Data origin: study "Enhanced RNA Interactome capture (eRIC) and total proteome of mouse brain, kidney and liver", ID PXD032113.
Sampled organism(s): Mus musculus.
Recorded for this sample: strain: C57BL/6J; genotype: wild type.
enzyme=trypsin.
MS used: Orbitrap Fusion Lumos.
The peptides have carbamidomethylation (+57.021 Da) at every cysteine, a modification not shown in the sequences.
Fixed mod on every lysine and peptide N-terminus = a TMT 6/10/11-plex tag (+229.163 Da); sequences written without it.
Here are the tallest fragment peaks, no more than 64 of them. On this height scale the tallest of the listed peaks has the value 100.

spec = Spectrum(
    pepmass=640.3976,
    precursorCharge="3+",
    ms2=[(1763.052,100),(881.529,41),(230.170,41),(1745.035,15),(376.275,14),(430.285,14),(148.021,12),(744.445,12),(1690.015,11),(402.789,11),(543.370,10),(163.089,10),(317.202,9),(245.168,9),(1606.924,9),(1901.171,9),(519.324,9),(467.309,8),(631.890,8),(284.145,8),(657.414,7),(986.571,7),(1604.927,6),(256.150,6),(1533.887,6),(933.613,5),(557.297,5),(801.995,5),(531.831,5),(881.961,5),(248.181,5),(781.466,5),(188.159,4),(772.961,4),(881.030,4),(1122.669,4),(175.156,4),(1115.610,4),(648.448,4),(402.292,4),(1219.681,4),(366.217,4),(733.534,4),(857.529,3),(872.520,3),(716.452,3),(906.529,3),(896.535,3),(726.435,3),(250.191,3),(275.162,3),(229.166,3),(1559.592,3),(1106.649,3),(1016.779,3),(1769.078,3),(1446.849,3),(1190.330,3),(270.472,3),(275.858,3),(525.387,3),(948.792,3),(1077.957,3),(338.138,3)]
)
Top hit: SLLNSLEEAKK (99%)
Modifications: only the fixed ones
Chemical formula: C77[13C]12H154N17[15N]3O25
Precursor mass error: +0.1 ppm
Explained intensity: 34%
Backbone bonds with an ion: 10 of 10
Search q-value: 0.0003
Source protein: Clusterin (Clu, Q06890)
Residues: 68-78
Species: Mus musculus
Measured neutral mass: 1918.171 Da
Order not shown by the fragments: none
Annotated peaks:
230.170 → cleaved tag
317.202 → b1
376.275 → y1
402.292 → a2
402.789 → y3²⁺
430.285 → b2
467.309 → y4²⁺
531.831 → y5²⁺
543.370 → b3
631.890 → y7²⁺
657.414 → b4
716.452 → a5
726.435 → b5-H2O
733.534 → y2
744.445 → b5
801.995 → y10²⁺
857.529 → b6
933.613 → y4
986.571 → b7
1115.610 → b8